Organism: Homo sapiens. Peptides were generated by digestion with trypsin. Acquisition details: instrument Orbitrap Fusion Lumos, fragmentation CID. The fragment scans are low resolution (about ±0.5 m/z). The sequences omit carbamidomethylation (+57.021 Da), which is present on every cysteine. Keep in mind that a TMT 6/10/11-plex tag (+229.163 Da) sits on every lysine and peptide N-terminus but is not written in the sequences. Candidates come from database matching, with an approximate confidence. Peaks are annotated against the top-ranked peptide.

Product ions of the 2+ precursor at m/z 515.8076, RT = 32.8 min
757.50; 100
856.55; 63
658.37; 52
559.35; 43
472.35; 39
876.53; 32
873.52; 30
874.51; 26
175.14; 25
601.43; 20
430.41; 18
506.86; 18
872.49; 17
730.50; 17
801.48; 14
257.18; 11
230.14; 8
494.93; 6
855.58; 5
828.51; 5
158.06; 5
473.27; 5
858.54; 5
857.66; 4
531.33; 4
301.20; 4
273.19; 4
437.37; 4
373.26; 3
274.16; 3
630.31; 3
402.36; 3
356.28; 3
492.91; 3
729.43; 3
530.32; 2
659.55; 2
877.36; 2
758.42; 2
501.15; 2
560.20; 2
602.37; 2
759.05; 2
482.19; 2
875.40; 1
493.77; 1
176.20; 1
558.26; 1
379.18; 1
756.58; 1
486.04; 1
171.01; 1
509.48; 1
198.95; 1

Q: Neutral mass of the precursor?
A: 1029.601 Da, found by subtracting 1.00728 from the m/z and multiplying the difference by 2.

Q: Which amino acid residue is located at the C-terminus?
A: Arginine (R)

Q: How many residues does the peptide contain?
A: Length: 7 residues.

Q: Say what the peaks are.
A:
y1 +R 175.14
y3 +VV 373.26
y4 +V 472.35
y5 +E 601.43
y6 +E 730.50
b2 +AE 430.41
b3 +E 559.35
b4 +V 658.37
b5 +V 757.50
b6 +V 856.55
y1-NH3 158.06
y2-NH3 257.18
y3-NH3 356.28
a1 273.19
a2 402.36
a3 531.33
a5 729.43
a6 828.51
p-H2O(2+) 506.86
y4 M+1 473.27
b3 M+1 560.20
y5 M+1 602.37
b4 M+1 659.55
b5 M+1 758.42
b6 M+1 857.66

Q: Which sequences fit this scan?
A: AEEVVVR
Assignment confidence: 99%

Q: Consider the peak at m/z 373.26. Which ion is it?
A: For m/z 373.26, the assignment is y3: the last 3 residues (VVR), charge 1+.

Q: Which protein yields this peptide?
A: Integrin beta-4 (ITGB4, P16144), residues 664 to 670.